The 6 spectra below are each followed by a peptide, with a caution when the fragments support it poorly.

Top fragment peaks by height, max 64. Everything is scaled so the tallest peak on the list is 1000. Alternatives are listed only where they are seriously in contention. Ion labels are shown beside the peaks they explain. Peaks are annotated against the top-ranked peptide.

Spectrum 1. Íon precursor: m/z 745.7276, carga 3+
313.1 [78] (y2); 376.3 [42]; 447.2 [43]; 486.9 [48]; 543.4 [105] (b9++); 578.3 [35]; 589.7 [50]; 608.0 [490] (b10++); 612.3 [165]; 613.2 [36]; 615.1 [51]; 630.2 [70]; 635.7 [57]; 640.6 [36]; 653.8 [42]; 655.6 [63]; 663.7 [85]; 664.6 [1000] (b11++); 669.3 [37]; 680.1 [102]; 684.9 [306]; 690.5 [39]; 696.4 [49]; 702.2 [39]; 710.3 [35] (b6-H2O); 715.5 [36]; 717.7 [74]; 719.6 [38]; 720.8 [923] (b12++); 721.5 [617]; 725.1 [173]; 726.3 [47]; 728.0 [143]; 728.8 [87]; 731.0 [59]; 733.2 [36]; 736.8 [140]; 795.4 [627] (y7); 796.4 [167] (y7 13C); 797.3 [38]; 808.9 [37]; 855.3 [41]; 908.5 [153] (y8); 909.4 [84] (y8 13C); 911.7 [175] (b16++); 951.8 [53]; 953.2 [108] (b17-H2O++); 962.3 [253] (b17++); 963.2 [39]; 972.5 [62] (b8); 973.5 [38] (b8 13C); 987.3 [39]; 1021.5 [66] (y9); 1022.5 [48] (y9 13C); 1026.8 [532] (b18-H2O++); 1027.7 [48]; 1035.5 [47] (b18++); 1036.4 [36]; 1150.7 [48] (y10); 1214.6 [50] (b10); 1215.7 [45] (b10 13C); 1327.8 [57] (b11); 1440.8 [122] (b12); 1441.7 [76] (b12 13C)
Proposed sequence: [TMT6plex]-GIEAGAEDLEILPNGLTFF 90%
Modifications: a TMT 6/10/11-plex tag on the N-terminus
Cleavages seen: 8 of 18
Organism: Rattus norvegicus
Neutral mass: 2234.161 Da
Cleavage: one end was not made by the enzyme
Residues whose order the peaks leave open: G1-D8, P13-L16

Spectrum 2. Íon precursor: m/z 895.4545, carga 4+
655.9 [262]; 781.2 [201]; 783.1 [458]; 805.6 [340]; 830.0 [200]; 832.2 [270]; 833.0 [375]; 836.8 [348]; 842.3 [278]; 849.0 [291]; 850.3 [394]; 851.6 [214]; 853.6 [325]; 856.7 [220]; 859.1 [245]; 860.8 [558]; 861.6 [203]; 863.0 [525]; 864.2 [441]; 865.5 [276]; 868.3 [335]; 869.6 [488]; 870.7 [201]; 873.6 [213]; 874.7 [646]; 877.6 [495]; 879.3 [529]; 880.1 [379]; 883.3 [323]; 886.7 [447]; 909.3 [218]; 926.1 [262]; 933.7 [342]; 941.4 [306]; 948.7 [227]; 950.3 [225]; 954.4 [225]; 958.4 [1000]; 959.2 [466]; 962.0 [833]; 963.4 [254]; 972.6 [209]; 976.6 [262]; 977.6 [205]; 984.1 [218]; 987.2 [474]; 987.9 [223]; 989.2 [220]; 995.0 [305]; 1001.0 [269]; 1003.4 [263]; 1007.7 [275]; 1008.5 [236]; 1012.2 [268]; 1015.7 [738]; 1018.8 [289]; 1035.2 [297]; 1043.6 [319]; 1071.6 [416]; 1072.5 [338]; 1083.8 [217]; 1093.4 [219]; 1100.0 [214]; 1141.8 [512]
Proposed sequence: unknown
Neutral mass: 3577.789 Da

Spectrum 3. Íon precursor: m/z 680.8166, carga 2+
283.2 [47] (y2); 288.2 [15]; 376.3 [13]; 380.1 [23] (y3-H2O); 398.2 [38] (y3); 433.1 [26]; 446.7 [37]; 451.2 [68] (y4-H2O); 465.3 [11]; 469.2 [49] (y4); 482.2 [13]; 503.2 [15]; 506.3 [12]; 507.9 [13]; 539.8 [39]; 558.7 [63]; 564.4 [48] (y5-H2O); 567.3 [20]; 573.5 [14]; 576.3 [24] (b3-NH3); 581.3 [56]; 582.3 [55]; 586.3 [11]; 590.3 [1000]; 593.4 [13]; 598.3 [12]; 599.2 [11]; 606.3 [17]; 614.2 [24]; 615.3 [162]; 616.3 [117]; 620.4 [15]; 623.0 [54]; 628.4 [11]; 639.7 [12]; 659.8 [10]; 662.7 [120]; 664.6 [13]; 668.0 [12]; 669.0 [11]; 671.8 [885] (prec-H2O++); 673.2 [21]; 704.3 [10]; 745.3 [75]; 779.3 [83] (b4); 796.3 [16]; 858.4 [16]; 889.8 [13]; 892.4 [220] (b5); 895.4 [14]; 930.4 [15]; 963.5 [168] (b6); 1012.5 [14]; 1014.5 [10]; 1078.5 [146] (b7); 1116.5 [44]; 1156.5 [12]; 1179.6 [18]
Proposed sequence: [TMT6plex]-EM[Oxidation]SWIADTY 99%
Modifications: a TMT 6/10/11-plex tag on the N-terminus and oxidation on M2
Cleavages seen: 4 of 8
Organism: Rattus norvegicus
Neutral mass: 1359.619 Da
Cleavage: one end was not made by the enzyme
Residues whose order the peaks leave open: E1-W4, T8-Y9

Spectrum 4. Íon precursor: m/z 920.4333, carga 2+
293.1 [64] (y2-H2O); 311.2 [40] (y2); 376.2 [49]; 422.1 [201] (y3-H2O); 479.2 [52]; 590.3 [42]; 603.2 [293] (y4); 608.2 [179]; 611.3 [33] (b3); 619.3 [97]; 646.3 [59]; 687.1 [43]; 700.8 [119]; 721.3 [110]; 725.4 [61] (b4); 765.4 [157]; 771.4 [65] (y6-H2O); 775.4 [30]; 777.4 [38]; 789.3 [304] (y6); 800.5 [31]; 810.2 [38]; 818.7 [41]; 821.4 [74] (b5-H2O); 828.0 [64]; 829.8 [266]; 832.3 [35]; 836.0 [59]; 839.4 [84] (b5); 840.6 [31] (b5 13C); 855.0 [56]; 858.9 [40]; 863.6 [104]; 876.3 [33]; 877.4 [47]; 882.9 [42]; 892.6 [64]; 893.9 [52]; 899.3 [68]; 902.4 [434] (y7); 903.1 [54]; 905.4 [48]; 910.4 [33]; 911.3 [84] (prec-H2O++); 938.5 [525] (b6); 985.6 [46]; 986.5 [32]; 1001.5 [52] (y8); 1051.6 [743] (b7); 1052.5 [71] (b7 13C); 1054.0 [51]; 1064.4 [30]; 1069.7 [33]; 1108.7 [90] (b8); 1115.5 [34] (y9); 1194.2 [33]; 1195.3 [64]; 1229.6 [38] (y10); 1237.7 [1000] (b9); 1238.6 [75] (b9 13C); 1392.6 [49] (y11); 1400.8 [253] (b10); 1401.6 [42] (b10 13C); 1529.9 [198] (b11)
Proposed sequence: [TMT6plex]-AFYNNVLGEYEEY 99%
Modifications: a TMT 6/10/11-plex tag on the N-terminus
Cleavages seen: 10 of 12
Organism: Rattus norvegicus
Neutral mass: 1838.852 Da
Cleavage: one end was not made by the enzyme
Residues whose order the peaks leave open: A1-F2, E12-Y13

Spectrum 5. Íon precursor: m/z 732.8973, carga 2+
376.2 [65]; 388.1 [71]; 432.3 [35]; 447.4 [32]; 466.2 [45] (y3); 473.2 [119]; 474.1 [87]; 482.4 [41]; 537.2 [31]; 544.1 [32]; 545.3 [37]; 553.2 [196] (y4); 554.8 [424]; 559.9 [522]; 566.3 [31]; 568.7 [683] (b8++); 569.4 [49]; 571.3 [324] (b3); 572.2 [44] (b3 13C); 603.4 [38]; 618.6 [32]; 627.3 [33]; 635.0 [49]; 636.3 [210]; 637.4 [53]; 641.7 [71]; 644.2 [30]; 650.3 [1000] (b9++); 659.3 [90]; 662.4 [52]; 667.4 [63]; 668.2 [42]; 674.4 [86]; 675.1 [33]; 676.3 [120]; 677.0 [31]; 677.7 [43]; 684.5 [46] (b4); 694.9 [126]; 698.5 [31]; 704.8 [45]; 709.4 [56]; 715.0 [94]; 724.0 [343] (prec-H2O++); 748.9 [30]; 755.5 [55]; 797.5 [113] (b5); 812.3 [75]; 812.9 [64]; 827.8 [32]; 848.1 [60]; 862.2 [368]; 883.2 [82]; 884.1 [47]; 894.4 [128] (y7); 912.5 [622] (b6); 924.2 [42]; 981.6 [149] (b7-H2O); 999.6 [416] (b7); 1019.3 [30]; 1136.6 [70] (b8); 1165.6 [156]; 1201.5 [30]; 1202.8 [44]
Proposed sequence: [TMT6plex]-LIDLLDSHYF 99%
Modifications: a TMT 6/10/11-plex tag on the N-terminus
Cleavages seen: 7 of 9
Organism: Rattus norvegicus
Neutral mass: 1463.780 Da
Cleavage: one end was not made by the enzyme
Residues whose order the peaks leave open: L1-D3

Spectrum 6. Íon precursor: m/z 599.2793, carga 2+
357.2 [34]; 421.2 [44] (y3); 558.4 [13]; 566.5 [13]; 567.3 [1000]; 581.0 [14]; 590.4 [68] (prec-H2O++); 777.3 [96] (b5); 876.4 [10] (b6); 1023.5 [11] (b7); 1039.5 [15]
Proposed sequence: [TMT6plex]-SQC[Carbamidomethyl]GDVM[Oxidation]R 90%
Modifications: a TMT 6/10/11-plex tag on the N-terminus, carbamidomethylation on C3 and oxidation on M7
Cleavages seen: 3 of 7
Neutral mass: 1196.544 Da
Cleavage: one end was not made by the enzyme
Residues whose order the peaks leave open: S1-D5

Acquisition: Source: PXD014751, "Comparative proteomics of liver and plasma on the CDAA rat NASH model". Organism of origin: Rattus norvegicus. Sample conditions: strain: Han Wistar (RjHan:WI); time: 12 weeks on diet; diet: CDAA and CSAA animals mixed in one TMT plex. Protease: trypsin. The instrument was Orbitrap Fusion Lumos, and the fragmentation method was CID. Expect fragment mass errors of up to 0.5 m/z.